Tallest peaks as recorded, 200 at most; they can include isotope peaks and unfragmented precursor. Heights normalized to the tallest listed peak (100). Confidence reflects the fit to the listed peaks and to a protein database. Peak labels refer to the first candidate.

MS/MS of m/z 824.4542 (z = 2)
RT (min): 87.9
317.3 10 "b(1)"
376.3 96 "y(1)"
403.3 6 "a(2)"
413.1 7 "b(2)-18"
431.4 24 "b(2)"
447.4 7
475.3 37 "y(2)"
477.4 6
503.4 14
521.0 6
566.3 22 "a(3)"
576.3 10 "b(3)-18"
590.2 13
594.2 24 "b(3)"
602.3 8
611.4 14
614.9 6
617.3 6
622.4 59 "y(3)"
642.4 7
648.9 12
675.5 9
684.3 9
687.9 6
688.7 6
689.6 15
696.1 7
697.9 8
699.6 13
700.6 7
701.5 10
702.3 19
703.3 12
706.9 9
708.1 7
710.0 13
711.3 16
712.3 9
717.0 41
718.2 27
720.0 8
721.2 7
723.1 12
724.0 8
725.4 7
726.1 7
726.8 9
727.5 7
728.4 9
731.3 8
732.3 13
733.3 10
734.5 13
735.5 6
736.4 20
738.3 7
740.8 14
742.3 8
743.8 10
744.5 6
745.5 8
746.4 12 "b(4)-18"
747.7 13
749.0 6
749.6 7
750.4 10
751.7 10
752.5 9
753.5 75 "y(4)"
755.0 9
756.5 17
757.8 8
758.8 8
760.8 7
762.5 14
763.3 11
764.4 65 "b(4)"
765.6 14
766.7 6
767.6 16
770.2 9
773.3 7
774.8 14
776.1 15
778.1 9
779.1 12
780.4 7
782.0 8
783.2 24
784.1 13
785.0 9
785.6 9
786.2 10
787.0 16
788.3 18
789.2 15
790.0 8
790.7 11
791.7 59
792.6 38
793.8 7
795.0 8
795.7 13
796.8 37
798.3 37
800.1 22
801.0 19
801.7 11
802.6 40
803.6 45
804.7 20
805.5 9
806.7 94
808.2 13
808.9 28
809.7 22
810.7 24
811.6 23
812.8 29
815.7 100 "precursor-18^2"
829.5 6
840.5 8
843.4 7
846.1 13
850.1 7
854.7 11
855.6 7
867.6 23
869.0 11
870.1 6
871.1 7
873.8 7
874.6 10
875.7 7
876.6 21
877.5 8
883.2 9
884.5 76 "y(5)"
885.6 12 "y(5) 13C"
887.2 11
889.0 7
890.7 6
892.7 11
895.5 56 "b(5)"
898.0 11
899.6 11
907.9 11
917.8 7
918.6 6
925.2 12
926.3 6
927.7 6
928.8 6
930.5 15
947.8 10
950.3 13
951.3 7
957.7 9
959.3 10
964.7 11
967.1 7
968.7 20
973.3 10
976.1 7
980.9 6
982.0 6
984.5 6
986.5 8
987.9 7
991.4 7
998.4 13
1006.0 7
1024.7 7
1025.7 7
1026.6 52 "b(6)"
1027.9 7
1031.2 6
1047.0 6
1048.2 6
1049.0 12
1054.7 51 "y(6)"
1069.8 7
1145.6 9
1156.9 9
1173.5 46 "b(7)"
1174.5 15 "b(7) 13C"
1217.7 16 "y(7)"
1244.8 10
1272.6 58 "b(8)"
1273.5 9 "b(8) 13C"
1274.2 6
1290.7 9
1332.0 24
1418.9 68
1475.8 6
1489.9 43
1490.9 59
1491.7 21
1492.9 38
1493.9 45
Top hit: (tmt)-SNYK(ac)MMFVK(tmt)
Estimated confidence: near certain
Molecular formula: C70[13C]8H124N14[15N]2O18S2 | Monoisotopic mass: 1646.8930 Da | Matched intensity: 28% | Bond coverage: 8 of 8 | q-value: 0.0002 | From protein: Small acidic protein (SMAP, O00193) | Residues: 171-179 | Observed mass: 1646.894 Da

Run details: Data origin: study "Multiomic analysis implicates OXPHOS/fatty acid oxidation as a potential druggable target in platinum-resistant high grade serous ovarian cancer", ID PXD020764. Sample: Homo sapiens. enzyme=trypsin. Acquired on Orbitrap Fusion with CID. Fragment m/z values are accurate only to about 0.5.